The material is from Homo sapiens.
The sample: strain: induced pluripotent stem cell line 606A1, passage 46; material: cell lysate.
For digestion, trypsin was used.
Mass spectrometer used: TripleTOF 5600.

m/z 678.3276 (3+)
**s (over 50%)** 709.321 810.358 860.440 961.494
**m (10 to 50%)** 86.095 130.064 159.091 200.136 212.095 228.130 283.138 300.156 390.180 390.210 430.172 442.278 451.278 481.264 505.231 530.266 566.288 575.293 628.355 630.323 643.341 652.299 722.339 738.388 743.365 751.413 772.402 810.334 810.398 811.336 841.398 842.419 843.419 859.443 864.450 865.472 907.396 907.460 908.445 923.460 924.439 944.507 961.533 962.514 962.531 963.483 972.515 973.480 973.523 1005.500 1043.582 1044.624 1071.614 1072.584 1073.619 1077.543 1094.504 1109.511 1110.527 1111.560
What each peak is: 86.095 (imm L/I), 159.091 (imm W), 200.136 (a2), 228.130 (b2), 430.172 (internal NEW), 505.231 (y5), 652.299 (y6), 709.321 (y7), 738.388 (b7), 810.358 (y8), 923.460 (y9), 1109.511 (y10), 1110.527 (b9)
Match: NLGPINEWWITGFDGGEK, high
Mods: none
Formula: C94H133N23O28
Monoisotopic mass: 2031.9690 Da
Share of listed intensity explained: 28%
Species: Homo sapiens
Stretches of unproven order: N1-L2, G3-E7, D14-K18